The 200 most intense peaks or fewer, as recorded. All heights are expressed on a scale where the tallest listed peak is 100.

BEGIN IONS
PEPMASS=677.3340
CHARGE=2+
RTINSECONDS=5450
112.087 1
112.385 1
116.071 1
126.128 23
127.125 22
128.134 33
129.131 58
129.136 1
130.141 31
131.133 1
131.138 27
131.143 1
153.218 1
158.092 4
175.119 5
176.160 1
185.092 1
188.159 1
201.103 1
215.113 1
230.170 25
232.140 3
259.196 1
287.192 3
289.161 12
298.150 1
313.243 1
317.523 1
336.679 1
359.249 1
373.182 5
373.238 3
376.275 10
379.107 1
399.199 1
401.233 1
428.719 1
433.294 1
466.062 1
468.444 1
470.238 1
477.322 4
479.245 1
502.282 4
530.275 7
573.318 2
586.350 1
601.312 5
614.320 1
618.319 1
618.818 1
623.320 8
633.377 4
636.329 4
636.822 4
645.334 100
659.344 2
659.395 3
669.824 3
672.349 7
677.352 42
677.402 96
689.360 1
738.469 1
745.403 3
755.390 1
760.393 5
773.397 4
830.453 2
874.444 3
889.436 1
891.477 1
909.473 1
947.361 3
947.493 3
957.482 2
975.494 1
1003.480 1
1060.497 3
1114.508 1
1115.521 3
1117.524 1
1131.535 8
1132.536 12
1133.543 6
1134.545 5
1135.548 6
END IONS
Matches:
  [TMT6plex]-GNEAATTTM[Oxidation]GR, secure
PTMs: a TMT 6/10/11-plex tag on the N-terminus and oxidation on M9; Formula: C50[13C]4H93N16[15N]O21S; Mass error: -1.7 ppm; Share of listed intensity explained: 59%; Backbone bonds with an ion: 10 of 10; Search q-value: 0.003; Protein match: EF-hand domain-containing protein (CHLRE_09g399215v5, A0A2K3DEV8); Organism: Chlamydomonas reinhardtii; Measured neutral mass: 1352.653 Da; Order taken from the database: none
Fragment annotation:
imm. R-17: 112.087
tag reporter: 126.128
tag reporter: 127.125
tag reporter: 128.134
tag reporter: 129.131
tag reporter: 129.136
tag reporter: 130.141
tag reporter: 131.133
tag reporter: 131.138
tag reporter: 131.143
y1-17: 158.092
y1: 175.119
y2-17: 215.113
intact tag: 230.170
y2: 232.140
a1: 259.196
b1: 287.192
a2: 373.238
b2: 401.233
a3: 502.282
b3: 530.275
a4: 573.318
b4: 601.312
y6-64: 618.319
prec-64^2: 645.334
b5: 672.349
y7-64: 689.360
a6: 745.403
b6-18: 755.390
y8-64: 760.393
b6: 773.397
b7: 874.444
y9-64: 889.436
a8: 947.493
b8-18: 957.482
b8: 975.494
y10-64: 1003.480

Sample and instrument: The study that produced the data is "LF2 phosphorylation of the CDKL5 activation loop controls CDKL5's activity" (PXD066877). Sampled organism(s): Chlamydomonas reinhardtii. Experimental condition: method: TMT 6-plex, Q Exactive Plus. enzyme=trypsin. Fragmentation technique: HCD.